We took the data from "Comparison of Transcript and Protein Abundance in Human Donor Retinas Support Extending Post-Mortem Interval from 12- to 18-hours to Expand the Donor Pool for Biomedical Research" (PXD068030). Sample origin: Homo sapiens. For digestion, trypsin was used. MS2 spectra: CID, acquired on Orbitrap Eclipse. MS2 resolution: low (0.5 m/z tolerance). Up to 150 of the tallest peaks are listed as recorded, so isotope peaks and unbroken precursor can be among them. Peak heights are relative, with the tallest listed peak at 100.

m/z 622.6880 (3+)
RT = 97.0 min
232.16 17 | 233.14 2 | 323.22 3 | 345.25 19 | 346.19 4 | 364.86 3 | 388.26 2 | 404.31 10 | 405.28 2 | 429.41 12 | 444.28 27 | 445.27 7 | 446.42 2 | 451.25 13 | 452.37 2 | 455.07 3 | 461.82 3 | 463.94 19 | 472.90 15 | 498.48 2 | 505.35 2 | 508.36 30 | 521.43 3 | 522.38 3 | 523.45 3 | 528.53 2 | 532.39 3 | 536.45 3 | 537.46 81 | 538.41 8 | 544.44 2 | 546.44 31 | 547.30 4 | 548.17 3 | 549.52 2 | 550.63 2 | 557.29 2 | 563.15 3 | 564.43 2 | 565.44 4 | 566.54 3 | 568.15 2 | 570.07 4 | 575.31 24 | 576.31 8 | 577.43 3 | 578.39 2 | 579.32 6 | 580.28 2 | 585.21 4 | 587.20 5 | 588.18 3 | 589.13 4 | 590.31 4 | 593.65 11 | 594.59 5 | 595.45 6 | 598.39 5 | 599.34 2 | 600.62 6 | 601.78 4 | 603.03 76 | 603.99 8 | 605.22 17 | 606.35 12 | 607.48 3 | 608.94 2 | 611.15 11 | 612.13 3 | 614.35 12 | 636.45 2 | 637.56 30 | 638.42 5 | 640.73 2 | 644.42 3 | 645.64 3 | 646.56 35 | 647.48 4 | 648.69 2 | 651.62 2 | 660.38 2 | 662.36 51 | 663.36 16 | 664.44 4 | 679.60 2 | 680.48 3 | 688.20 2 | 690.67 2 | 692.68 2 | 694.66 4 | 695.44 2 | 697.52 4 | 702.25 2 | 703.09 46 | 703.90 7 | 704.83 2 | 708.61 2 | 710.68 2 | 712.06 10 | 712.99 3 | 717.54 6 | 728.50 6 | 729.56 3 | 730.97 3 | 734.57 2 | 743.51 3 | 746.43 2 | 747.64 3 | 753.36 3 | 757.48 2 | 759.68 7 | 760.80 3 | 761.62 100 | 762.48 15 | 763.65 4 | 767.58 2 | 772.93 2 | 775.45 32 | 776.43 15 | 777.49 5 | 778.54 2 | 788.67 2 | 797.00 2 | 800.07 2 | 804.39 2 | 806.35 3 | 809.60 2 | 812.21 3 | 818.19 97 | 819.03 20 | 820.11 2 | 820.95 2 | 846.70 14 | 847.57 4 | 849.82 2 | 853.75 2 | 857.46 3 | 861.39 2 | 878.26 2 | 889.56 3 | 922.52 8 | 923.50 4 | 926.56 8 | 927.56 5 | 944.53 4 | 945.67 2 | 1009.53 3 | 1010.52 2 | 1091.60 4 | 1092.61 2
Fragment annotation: 761.62 (b11++), 818.19 (b12++), 537.46 (b7-H2O++), 603.03 (b8++), 662.36 (y6), 703.09 (b10-H2O++), 646.56 (b9++), 775.45 (y7), 546.44 (b7++), 637.56 (b9-H2O++), 444.28 (y4), 575.31 (y5), 345.25 (y3), 232.16 (y2), 663.36 (y6 isotope), 776.43 (y7 isotope), 472.90 (b6++), 846.70 (b13++), 429.41 (b5++), 614.35 (b3), 404.31 (b1), 712.06 (b10++), 926.56 (b6-H2O), 922.52 (y8), 576.31 (y5 isotope), 445.27 (y4 isotope), 728.50 (b4), 944.53 (b6), 923.50 (y8 isotope), 1091.60 (b7), 1009.53 (y9), 857.46 (b5), 729.56 (b4 isotope), 1010.52 (y9 isotope), 945.67 (b6 isotope), 405.28 (b1 isotope), 1092.61 (b7 isotope)
Sequences that fit:
1) [TMTpro]-VPINESFISMVIGR - 99%
PTMs: a TMTpro tag on the N-terminus
Chemical formula: C78[13C]7H141N19[15N]2O23S
Calculated monoisotopic mass: 1865.0405 Da
Precursor mass error: +0.9 ppm
Explained intensity: 64%
Bond coverage: 12 of 13
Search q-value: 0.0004
From protein: WASH complex subunit 5 (WASHC5, Q12768)
Species: Homo sapiens
Order taken from the database: P2-I3